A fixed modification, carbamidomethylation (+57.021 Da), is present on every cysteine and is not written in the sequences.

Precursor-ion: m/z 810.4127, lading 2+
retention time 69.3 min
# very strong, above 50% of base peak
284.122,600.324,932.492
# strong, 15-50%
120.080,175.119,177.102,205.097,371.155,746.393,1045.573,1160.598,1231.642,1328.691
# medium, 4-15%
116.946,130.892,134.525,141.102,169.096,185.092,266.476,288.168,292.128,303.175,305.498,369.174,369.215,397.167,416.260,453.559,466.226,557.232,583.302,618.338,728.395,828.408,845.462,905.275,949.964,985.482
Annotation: 120.080 is imm. F; 141.102 is internal PA-CO; 169.096 is internal PA; 175.119 is y1; 177.102 is a2; 185.092 is internal SP; 205.097 is b2; 284.122 is internal PAD; 292.128 is b3; 303.175 is y2; 371.155 is internal SPAD; 416.260 is y3; 557.232 is b6-H2O; 600.324 is y4-H2O; 618.338 is y4; 746.393 is y5; 845.462 is y6; 932.492 is y7; 1045.573 is y8; 1160.598 is y9; 1231.642 is y10; 1328.691 is y11
Assignment: GFSPADISVQW(+15.99)LQR - 0.90
Elemental formula: C73H110N20O22
Precursor mass error: +0.3 ppm
Share of listed intensity explained: 81%
Residues the ladder does not order: G1-F2

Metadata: Organism of origin: Arabidopsis thaliana. The study identifies proteins that associate with MPK4 in Arabidopsis guard cells by anti-FLAG affinity purification followed by mass spectrometry. A bait-line immunoprecipitate is compared with a wild-type control immunoprecipitate from guard-cell-enriched epidermal peels. Candidate interactors were then tested by yeast two-hybrid. Sample conditions: treatment: bait: anti-FLAG immunoprecipitation; extract: anti-FLAG immunoprecipitate. Proteins were subjected to digestion with trypsin. The measurements used Q Exactive as the mass spectrometer and HCD for fragmentation.